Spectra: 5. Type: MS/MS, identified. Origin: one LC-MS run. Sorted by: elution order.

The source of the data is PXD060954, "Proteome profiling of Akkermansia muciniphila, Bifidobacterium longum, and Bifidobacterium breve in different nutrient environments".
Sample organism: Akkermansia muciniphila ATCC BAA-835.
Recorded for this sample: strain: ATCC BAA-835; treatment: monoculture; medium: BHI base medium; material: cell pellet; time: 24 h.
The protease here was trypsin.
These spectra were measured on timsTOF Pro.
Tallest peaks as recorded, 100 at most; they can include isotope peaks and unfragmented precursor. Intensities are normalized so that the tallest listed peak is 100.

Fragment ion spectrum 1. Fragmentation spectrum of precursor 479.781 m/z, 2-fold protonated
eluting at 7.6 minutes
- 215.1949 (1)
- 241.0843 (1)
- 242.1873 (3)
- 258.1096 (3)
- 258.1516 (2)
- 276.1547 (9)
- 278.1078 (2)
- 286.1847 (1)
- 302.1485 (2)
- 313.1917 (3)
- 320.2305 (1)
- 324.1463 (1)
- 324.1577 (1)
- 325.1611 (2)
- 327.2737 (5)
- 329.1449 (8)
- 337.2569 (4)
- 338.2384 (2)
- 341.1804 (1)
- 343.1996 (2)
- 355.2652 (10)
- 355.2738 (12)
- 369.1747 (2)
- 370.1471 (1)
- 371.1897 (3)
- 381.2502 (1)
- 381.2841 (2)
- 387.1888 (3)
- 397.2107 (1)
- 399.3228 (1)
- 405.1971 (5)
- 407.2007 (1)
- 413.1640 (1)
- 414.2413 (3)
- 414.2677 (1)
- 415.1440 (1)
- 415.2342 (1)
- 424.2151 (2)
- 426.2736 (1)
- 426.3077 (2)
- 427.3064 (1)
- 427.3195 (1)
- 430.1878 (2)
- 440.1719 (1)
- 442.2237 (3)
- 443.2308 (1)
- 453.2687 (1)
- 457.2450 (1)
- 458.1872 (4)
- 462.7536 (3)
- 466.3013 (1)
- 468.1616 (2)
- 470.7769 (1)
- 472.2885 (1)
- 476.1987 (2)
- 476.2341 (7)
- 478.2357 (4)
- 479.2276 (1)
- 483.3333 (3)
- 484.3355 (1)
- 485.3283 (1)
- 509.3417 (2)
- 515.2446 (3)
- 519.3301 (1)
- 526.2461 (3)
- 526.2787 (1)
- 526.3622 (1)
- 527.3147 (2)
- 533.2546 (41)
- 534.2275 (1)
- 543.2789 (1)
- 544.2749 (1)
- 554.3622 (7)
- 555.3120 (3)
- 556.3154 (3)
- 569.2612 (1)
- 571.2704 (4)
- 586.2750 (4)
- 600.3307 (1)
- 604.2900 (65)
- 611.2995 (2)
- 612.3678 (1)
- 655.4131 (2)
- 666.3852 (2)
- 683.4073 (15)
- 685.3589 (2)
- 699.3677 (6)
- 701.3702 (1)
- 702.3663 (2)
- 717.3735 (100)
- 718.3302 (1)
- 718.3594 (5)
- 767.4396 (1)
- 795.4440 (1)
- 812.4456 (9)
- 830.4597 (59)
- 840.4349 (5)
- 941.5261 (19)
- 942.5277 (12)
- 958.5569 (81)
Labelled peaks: 276.1547 y2; 405.1971 y3; 476.2341 y4; 533.2546 y5; 604.2900 y6; 717.3735 y7; 830.4597 y8; 242.1873 b2; 355.2738 b3; 426.3077 b4; 483.3333 b5; 554.3622 b6; 683.4073 b7; 812.4456 b8; 387.1888 y3-H2O; 515.2446 y5-H2O; 586.2750 y6-H2O; 699.3677 y7-H2O; 337.2569 b3-H2O; 338.2384 b3-NH3; 466.3013 b5-NH3; 666.3852 b7-NH3; 327.2737 a3; 655.4131 a7; 470.7769 prec-H2O²⁺; 958.5569 prec; 258.1096 internal GAE; 329.1449 internal AGAE; 484.3355 b5 isotope
Proposed peptide: KLIAGAEEK, confident
Chemical formula: C42H75N11O14
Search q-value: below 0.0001
Source protein: Mammalian cell entry related domain protein (Amuc_0161, B2ULW1)

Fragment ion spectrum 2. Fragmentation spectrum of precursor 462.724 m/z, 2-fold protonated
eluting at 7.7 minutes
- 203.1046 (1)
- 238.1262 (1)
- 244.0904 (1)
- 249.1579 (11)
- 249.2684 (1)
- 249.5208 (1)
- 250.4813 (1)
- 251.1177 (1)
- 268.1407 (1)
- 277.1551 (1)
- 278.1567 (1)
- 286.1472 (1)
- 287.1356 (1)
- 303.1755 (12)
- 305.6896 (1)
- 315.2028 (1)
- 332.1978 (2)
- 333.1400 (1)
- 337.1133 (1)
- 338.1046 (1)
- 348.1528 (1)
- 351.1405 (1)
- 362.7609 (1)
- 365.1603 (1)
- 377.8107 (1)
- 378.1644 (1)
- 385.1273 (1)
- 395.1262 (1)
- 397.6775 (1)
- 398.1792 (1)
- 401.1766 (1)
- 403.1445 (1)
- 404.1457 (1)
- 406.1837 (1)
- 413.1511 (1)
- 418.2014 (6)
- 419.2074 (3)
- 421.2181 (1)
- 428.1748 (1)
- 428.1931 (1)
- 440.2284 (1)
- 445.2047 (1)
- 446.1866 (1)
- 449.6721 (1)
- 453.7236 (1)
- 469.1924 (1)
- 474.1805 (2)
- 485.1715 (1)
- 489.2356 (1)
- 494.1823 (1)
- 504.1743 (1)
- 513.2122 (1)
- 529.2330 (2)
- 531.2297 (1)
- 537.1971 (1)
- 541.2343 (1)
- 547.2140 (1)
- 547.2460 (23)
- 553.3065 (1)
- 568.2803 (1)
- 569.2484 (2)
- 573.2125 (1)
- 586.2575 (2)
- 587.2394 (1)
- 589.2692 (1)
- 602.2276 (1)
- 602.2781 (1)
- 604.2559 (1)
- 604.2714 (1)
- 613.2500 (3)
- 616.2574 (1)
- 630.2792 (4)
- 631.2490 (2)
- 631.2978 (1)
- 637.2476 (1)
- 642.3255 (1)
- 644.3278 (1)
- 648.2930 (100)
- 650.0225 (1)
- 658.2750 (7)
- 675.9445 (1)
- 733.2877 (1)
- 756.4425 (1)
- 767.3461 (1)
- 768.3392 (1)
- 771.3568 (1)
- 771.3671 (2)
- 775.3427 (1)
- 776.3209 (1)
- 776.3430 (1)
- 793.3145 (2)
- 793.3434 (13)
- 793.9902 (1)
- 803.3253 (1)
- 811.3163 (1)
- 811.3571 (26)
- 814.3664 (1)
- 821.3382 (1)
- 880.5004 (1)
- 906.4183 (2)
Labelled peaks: 303.1755 y3; 418.2014 y4; 547.2460 y5; 648.2930 y6; 811.3571 y7; 406.1837 y7²⁺; 277.1551 b2; 286.1472 y3-NH3; 401.1766 y4-NH3; 529.2330 y5-H2O; 630.2792 y6-H2O; 793.3434 y7-H2O; 489.2356 b4-H2O; 604.2559 b5-H2O; 249.1579 a2; 453.7236 prec-H2O²⁺; 244.0904 internal DGA; 403.1445 internal TEDG; 419.2074 y4 isotope
Proposed peptide: LYTEDGAR, confident
Chemical formula: C39H61N11O15
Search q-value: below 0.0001
Source protein: Magnesium transport protein CorA (Amuc_1204, B2URE4)

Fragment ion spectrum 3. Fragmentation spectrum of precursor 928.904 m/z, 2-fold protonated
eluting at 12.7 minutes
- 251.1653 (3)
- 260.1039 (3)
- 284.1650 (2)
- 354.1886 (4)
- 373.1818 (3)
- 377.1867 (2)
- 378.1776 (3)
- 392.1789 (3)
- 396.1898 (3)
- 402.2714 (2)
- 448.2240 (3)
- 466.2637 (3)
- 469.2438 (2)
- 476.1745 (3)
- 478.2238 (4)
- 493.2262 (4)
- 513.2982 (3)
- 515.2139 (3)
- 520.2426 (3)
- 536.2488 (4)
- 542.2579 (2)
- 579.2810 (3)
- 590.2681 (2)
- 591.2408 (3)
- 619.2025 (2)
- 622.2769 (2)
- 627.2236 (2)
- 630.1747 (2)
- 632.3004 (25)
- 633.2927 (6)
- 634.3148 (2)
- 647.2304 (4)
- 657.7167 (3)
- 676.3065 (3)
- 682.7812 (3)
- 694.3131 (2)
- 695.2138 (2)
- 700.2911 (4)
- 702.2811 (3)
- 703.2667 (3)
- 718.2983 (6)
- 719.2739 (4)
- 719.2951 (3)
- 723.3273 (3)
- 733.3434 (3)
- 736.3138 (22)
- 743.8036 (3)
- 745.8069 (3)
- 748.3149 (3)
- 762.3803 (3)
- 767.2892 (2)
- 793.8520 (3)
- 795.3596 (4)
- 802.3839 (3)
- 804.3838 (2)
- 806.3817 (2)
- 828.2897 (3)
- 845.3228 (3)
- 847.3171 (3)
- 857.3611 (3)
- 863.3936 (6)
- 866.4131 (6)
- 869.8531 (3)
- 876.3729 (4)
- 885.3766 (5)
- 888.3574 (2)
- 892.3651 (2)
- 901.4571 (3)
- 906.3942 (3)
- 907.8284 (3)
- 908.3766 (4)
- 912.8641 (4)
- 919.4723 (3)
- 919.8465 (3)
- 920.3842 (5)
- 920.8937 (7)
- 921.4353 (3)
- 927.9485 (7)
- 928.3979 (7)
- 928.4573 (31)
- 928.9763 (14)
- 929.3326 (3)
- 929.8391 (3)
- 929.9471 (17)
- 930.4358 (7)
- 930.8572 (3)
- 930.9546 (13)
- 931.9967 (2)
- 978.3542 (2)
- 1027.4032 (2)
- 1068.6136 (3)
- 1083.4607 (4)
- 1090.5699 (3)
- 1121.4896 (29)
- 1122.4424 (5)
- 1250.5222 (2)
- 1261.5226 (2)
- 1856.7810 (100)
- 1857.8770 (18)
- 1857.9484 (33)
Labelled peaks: 448.2240 y4; 632.3004 y6; 795.3596 y7; 1121.4896 y10; 1250.5222 y11; 682.7812 y12²⁺; 493.2262 b4; 736.3138 b6; 892.3651 y8-H2O; 718.2983 b6-H2O; 719.2739 b6-NH3; 920.3842 prec-NH3²⁺; 1856.7810 prec; 520.2426 internal YLNE; 719.2951 b6-H2O isotope; 920.8937 prec-NH3²⁺ isotope
Proposed peptide: ESYLNEPNDYPSADSR, fairly confident
Chemical formula: C78H113N21O32
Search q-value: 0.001
Source protein: CBM6 domain-containing protein (Amuc_1437, B2UKY6)

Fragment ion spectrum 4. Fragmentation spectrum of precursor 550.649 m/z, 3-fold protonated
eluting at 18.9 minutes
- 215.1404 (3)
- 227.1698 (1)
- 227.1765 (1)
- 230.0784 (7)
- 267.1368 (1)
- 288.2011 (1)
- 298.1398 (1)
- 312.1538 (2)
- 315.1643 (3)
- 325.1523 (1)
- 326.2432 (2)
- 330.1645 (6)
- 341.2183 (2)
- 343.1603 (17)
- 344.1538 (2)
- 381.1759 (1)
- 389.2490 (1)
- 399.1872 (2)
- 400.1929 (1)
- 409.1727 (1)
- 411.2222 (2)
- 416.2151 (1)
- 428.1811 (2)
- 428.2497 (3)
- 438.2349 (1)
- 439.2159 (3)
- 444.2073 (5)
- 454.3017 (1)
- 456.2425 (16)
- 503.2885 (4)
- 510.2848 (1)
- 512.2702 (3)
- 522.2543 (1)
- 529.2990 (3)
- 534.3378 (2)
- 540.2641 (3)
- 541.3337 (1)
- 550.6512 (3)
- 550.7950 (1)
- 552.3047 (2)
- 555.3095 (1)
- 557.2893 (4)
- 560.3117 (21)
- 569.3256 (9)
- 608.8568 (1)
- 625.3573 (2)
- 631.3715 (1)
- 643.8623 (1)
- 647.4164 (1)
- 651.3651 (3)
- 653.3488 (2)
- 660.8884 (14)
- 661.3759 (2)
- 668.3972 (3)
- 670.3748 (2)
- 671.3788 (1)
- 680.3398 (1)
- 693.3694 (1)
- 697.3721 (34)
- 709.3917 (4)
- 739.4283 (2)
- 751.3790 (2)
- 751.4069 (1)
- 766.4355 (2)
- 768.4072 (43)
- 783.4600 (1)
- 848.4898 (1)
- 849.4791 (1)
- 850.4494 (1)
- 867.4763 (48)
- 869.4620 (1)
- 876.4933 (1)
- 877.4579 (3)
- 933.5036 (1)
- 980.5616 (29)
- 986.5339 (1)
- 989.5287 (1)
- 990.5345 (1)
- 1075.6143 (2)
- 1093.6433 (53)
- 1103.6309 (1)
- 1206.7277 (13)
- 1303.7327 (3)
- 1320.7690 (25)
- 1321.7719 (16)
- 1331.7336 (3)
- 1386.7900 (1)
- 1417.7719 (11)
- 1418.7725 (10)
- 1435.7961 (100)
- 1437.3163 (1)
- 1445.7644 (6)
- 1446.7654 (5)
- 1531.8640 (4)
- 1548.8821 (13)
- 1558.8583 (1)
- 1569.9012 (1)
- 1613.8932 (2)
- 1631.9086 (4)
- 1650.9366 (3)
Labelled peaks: 288.2011 y2; 389.2490 y3; 503.2885 y4; 560.3117 y5; 697.3721 y6; 768.4072 y7; 867.4763 y8; 980.5616 y9; 1093.6433 y10; 1206.7277 y11; 1320.7690 y12; 660.8884 y12²⁺; 1435.7961 y13; 1548.8821 y14; 215.1404 b2; 330.1645 b3; 444.2073 b4; 557.2893 b5; 670.3748 b6; 783.4600 b7; 680.3398 y6-NH3; 751.3790 y7-NH3; 850.4494 y8-NH3; 1303.7327 y12-NH3; 709.3917 y13-H2O²⁺; 1531.8640 y14-NH3; 312.1538 b3-H2O; 540.2641 b5-NH3; 653.3488 b6-NH3; 766.4355 b7-NH3; 416.2151 a4; 529.2990 a5; 550.6512 prec³⁺; 227.1765 internal IL; 230.0784 internal DN; 326.2432 internal LIV; 341.2183 internal NIL; 343.1603 internal LDN; 454.3017 internal NILI; 456.2425 internal LDNI; 671.3788 b6 isotope; 1321.7719 y12 isotope
Proposed peptide: TLDNILIVAHGNTLR, confident
Chemical formula: C72H124N22O22
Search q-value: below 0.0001
Source protein: 2,3-bisphosphoglycerate-dependent phosphoglycerate mutase (gpmA, B2UQ72)

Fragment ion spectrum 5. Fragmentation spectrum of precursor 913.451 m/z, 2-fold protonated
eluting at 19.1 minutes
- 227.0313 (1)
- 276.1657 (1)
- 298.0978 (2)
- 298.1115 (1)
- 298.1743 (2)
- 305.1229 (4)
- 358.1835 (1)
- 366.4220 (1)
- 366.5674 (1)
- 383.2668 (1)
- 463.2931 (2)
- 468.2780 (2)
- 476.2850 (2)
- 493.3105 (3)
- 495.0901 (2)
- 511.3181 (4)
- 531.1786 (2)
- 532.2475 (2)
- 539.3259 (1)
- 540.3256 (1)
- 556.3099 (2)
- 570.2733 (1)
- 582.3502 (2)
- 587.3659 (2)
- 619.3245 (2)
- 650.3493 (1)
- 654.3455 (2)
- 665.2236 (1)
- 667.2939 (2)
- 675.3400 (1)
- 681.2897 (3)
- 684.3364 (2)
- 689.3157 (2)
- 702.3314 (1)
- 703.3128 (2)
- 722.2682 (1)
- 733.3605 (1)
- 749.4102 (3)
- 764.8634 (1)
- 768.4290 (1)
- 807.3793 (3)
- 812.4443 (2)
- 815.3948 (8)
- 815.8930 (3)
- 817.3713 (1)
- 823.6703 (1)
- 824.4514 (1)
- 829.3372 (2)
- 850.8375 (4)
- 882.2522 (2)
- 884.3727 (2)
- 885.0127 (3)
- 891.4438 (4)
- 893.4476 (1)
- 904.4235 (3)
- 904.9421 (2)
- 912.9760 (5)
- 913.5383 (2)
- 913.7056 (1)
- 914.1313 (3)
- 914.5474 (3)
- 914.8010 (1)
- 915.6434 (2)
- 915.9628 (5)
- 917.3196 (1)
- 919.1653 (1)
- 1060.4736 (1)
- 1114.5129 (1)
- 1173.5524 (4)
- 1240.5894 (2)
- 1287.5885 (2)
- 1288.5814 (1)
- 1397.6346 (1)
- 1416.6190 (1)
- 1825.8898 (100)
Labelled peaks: 702.3314 y5; 1287.5885 y10; 764.8634 y12²⁺; 815.3948 y13²⁺; 298.1743 b3; 539.3259 b5; 654.3455 b6; 824.4514 b8; 570.2733 y4-NH3; 1397.6346 y11-H2O; 749.4102 b7-H2O; 904.9421 prec-NH3²⁺; 1825.8898 prec; 815.8930 y13²⁺ isotope; 1288.5814 y10 isotope
Proposed peptide: PVTLQDLGWNDHFQR, fairly confident
Chemical formula: C82H120N24O24
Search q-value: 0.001
Source protein: Small ribosomal subunit biogenesis GTPase RsgA (rsgA, B2UNU0)